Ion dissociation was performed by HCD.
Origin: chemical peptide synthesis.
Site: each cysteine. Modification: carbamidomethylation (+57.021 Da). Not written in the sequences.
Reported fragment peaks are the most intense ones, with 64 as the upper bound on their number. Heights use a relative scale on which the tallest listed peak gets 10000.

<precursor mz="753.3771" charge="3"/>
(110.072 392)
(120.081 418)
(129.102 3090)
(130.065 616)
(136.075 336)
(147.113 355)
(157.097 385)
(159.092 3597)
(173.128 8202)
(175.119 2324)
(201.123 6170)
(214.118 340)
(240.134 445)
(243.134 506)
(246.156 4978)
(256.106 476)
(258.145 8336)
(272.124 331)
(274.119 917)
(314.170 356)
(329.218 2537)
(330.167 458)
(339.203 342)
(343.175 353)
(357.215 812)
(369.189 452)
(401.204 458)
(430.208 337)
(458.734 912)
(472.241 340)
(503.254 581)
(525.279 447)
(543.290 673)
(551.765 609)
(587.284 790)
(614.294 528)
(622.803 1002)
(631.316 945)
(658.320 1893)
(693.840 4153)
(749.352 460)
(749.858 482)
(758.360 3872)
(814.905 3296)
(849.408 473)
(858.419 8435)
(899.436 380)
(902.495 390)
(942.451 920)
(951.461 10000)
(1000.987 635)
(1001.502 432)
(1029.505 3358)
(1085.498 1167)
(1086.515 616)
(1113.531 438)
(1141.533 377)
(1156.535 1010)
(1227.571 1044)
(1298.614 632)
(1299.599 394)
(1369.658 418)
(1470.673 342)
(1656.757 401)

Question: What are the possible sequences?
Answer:
  SLGVWSLEAAAAGEREQGAEAR (confidence 99%)

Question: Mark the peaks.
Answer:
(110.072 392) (?)
(120.081 418) (?)
(129.102 3090) (int GV-CO)
(130.065 616) (?)
(136.075 336) (?)
(147.113 355) (?)
(157.097 385) (int GV)
(159.092 3597) (imm W)
(173.128 8202) (a2)
(175.119 2324) (y1)
(201.123 6170) (b2)
(214.118 340) (int AAA)
(240.134 445) (b3-H2O)
(243.134 506) (int LE)
(246.156 4978) (y2)
(256.106 476) (int WS-H2O)
(258.145 8336) (b3)
(272.124 331) (int EAA)
(274.119 917) (int WS)
(314.170 356) (int LEA)
(329.218 2537) (a4)
(330.167 458) (int SLE)
(339.203 342) (b4-H2O)
(343.175 353) (int GVW)
(357.215 812) (b4)
(369.189 452) (?)
(401.204 458) (int SLEA)
(430.208 337) (int GVWS)
(458.734 912) (y8++)
(472.241 340) (?)
(503.254 581) (y5)
(525.279 447) (b5-H2O)
(543.290 673) (b5)
(551.765 609) (y10++)
(587.284 790) (y11++)
(614.294 528) (y6-NH3)
(622.803 1002) (y12++)
(631.316 945) (y6)
(658.320 1893) (y13++)
(693.840 4153) (y14++)
(749.352 460) (y15-H2O++)
(749.858 482) (y15-H2O++ iso1)
(758.360 3872) (y15++)
(814.905 3296) (y16++)
(849.408 473) (y17-H2O++)
(858.419 8435) (y17++)
(899.436 380) (y8-NH3)
(902.495 390) (?)
(942.451 920) (?)
(951.461 10000) (y18++)
(1000.987 635) (y19++)
(1001.502 432) (?)
(1029.505 3358) (y20++)
(1085.498 1167) (y10-NH3)
(1086.515 616) (?)
(1113.531 438) (?)
(1141.533 377) (?)
(1156.535 1010) (y11-NH3)
(1227.571 1044) (y12-NH3)
(1298.614 632) (y13-NH3)
(1299.599 394) (?)
(1369.658 418) (?)
(1470.673 342) (?)
(1656.757 401) (?)

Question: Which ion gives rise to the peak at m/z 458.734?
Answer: The peak at m/z 458.734 comes from y8++, that is, the last 8 residues (REQGAEAR), charge 2+.

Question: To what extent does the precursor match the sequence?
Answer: Error +0.3 ppm vs. calculated m/z 753.3769.

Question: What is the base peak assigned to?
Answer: You are looking at y18++ at m/z 951.461, which corresponds to the last 18 residues (WSLEAAAAGEREQGAEAR), charge 2+.